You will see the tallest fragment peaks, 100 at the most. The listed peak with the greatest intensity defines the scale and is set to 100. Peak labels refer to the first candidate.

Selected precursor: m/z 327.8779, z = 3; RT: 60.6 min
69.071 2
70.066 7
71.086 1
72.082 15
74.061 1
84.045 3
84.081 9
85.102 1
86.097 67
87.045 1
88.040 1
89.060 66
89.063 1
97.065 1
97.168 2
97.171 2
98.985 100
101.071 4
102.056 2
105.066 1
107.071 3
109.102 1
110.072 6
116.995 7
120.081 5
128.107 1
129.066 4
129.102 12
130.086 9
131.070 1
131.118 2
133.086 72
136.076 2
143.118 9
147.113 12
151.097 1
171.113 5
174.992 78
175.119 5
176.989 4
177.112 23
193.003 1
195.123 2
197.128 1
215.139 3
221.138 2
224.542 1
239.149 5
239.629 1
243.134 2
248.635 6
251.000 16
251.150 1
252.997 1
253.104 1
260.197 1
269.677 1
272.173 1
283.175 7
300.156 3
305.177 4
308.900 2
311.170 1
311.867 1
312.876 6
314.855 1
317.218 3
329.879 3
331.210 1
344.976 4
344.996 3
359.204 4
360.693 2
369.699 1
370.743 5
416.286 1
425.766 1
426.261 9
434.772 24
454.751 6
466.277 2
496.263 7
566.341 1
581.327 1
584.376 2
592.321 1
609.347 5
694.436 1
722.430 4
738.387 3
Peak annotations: 147.11 y1, 74.06 y1²⁺, 260.20 y2, 317.22 y3, 416.29 y4, 584.38 y6, 370.74 y7²⁺, 434.77 y8²⁺, 566.34 b5, 722.43 b7, 129.10 y1-H2O, 130.09 y1-NH3, 426.26 y8-NH3²⁺, 239.15 b4-H2O²⁺, 694.44 a7, 70.07 P immonium, 72.08 V immonium, 84.05 Q-NH3 immonium, 84.08 K-NH3 immonium, 86.10 L/I immonium, 101.07 Q immonium
Ranking:
  LQRPAVGIK (very strong, 99%)
Modified residues: none | Chemical formula: C44H80N14O11 | Theoretical neutral mass: 980.6131 Da | Precursor error: -1.2 ppm | Matched intensity: 27% | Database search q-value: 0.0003 | Species: Drosophila melanogaster | Neutral mass: 980.612 Da | Order not fixed by the main ion series: P4-A5

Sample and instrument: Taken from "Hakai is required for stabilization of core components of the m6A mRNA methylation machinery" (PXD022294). The sample was sourced from Drosophila melanogaster. Sample details: strain: S2R+; material: cells; genotype: control knockdown (lacZ dsRNA). Peptides were generated by digestion with trypsin. Fragmentation by HCD; spectra measured on Q Exactive Plus.